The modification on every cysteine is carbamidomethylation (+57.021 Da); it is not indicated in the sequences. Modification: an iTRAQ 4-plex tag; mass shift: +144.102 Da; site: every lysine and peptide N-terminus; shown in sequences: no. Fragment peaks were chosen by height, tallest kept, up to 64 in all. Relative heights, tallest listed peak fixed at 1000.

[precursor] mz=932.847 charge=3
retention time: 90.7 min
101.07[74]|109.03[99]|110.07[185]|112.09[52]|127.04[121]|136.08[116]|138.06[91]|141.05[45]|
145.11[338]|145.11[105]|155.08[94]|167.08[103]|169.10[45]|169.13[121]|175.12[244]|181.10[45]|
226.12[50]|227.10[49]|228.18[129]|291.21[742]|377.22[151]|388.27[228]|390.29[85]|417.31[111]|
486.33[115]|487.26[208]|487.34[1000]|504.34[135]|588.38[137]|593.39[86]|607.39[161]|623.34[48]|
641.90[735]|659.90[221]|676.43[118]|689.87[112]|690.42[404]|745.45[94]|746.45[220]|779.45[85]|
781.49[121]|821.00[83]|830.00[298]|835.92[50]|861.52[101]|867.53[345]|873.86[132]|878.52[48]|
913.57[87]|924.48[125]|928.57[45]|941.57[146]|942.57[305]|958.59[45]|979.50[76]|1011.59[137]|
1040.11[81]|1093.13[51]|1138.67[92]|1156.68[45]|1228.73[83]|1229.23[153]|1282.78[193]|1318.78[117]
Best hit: KSPSGPVKS[Phospho]PPLS[Phospho]PVGTTPVK [secure]
PTMs: phosphorylation on S9 and phosphorylation on S13
Chemical formula: C109[13C]12H208N28[15N]4O38P2
Monoisotopic mass: 2795.5087 Da
Bond coverage: 11 of 20
Source protein: Ashwin (Q922M7)
Order taken from the database: P3-G5, P6-V7, S9-S13, P14-V15, G16-T17
Marked peaks: 145.11 -> cleaved tag; 155.08 -> internal GP; 291.21 -> y1; 390.29 -> y2; 417.31 -> b1; 486.33 -> b2-H2O; 487.34 -> y3; 504.34 -> b2; 588.38 -> y4; 607.39 -> b8(2+); 641.90 -> b9-H3PO4(2+); 659.90 -> y12-H3PO4(2+); 690.42 -> b10-H3PO4(2+); 745.45 -> b5; 746.45 -> y6; 913.57 -> a7; 941.57 -> b7; 942.57 -> y8; 1011.59 -> y9-H3PO4; 1282.78 -> b9-H3PO4; 1318.78 -> y12-H3PO4

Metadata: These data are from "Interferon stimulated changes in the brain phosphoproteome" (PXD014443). Organism: Mus musculus. Conditions of this sample: material: primary astrocytes; extract: singly phosphorylated peptides; fraction: 2. The digesting enzyme was trypsin. Analysis was carried out on Q Exactive.